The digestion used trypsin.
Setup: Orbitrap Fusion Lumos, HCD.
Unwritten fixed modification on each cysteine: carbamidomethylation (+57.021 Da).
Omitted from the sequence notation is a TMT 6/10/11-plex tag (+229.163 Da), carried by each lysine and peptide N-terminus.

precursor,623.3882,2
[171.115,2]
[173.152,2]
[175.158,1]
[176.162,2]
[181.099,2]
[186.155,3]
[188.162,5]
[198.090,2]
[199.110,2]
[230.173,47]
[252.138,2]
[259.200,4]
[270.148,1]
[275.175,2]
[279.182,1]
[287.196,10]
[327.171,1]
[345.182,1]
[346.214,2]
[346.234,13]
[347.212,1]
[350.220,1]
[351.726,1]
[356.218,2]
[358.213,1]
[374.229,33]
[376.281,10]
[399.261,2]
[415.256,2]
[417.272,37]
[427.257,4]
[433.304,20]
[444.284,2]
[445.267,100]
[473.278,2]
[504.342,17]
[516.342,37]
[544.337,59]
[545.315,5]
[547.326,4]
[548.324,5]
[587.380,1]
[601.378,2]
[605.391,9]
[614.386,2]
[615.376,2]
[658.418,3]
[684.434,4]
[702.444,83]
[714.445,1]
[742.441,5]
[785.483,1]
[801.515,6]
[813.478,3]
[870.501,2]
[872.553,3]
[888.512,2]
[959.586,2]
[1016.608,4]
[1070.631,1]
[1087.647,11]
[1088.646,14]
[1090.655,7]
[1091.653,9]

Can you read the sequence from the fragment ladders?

With m/z 623.3882 and charge 2+, the precursor has a neutral mass of 1244.762 Da.

Stepping through the y ions from the C-terminus, beginning from water plus a proton (19.018):
y1 376.281: +357.263 = K(+229.16)
y2 433.304: +57.023 = G
y3 504.342: +71.038 = A
y4 605.391: +101.049 = T
y5 702.444: +97.053 = P
y6 801.515: +99.071 = V
y7 872.553: +71.038 = A
y8 959.586: +87.033 = S
From the final y ion to the whole peptide (MH+): 286.18 = G with the terminal +229.16

Beginning at a proton (1.007), read the b ions from the N-terminus:
b1 287.196: +286.189 = G with the terminal +229.16
b2 374.229: +87.033 = S
b3 445.267: +71.038 = A
b4 544.337: +99.070 = V
b6 742.441: +198.104 = tentatively P + T, order unknown
b7 813.478: +71.037 = A
b8 870.501: +57.023 = G
Last b -> MH+ - H2O (whole peptide): 357.26 = K(+229.16)

The match is the peptide GSAVPTAGK. Its calculated mass is 1244.749 Da.

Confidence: near certain, 99%
Peak identities:
171.12,internal AV
181.10,internal PT-18
199.11,internal PT
230.17,cleaved tag
252.14,internal PTA-18
259.20,a1
270.15,internal PTA
287.20,b1
327.17,internal PTAG
346.23,a2
351.73,y5^2
356.22,b2-18
374.23,b2
376.28,y1
417.27,a3
427.26,b3-18
433.30,y2
445.27,b3
504.34,y3
516.34,a4
544.34,b4
587.38,y4-18
605.39,y4
614.39,prec-18^2
684.43,y5-18
702.44,y5
714.45,a6
742.44,b6
785.48,a7
801.52,y6
813.48,b7
870.50,b8
872.55,y7
959.59,y8